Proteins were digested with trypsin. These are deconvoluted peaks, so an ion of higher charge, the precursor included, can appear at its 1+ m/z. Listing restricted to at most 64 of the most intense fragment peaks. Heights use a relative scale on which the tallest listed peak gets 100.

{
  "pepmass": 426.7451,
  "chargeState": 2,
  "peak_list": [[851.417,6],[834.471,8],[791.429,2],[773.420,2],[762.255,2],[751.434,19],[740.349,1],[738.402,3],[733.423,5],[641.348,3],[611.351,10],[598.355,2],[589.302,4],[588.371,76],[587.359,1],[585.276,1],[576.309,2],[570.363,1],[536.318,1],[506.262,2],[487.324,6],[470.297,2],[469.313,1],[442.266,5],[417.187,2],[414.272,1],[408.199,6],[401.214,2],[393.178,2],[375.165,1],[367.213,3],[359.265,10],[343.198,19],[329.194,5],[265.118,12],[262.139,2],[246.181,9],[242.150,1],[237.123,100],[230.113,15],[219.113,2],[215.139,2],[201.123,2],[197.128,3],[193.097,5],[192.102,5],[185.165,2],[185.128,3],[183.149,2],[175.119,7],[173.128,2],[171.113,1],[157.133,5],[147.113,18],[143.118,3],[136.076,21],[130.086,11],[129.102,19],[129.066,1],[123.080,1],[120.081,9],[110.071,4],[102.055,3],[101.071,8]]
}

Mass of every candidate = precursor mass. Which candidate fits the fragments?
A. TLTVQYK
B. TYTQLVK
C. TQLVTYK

B. The counts of b and y ions that match are 3 for A, 7 for B and 5 for C.

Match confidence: confident, 99%
Assignments: 237.123: a2, 588.371: y5, 136.076: Y immonium, 343.198: int. TQL, 751.434: y6, 129.102: y1-18, 147.113: y1, 230.113: int. TQ, 265.118: b2, 130.086: y1-17, 359.265: y3, 246.181: y2, 101.071: Q immonium, 487.324: y4, 733.423: y6-18, 442.266: int. TQLV, 589.302: b5-18, 367.213: y6-18^2, 506.262: int. YTQL, 470.297: y4-17, 393.178: int. YTQ, 469.313: y4-18, 570.363: y5-18, 242.150: int. QL, 375.165: int. YTQ-18